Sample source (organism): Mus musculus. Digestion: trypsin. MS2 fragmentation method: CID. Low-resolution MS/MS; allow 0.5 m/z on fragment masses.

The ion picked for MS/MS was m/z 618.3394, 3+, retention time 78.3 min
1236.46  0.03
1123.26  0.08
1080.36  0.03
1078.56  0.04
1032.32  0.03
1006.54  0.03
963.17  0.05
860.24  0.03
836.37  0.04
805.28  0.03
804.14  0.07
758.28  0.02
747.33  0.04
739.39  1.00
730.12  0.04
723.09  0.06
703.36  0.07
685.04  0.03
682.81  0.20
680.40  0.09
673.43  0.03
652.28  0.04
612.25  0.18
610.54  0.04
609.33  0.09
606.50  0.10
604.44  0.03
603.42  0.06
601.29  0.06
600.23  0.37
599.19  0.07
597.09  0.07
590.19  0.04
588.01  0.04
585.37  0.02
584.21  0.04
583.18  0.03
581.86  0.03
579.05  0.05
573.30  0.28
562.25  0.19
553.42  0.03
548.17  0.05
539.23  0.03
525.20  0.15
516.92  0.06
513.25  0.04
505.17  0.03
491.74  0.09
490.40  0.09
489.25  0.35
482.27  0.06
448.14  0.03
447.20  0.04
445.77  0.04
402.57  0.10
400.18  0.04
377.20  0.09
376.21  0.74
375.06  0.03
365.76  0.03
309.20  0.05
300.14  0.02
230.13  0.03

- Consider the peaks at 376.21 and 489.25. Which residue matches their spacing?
  The interval measures 113.04 and matches leucine or isoleucine (L/I), residue mass 113.08.

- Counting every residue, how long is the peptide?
  It has 11 residues.

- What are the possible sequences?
    (tmt)-WYTPDAC(cam)LQLK(tmt) (confidence 99%)

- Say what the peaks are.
  376.21 [y1], 489.25 [y2], 445.77 [y5 2+], 680.40 [b3], 482.27 [b6 2+], 562.25 [b7 2+], 1236.46 [b8], 682.81 [b9 2+], 739.39 [b10 2+], 600.23 [y3-NH3], 652.28 [a3], 612.25 [prec-H2O 3+], 377.20 [y1 iso1], 490.40 [y2 iso1], 601.29 [y3-NH3 iso1]

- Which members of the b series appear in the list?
  b3, b6, b7, b8, b9 and b10.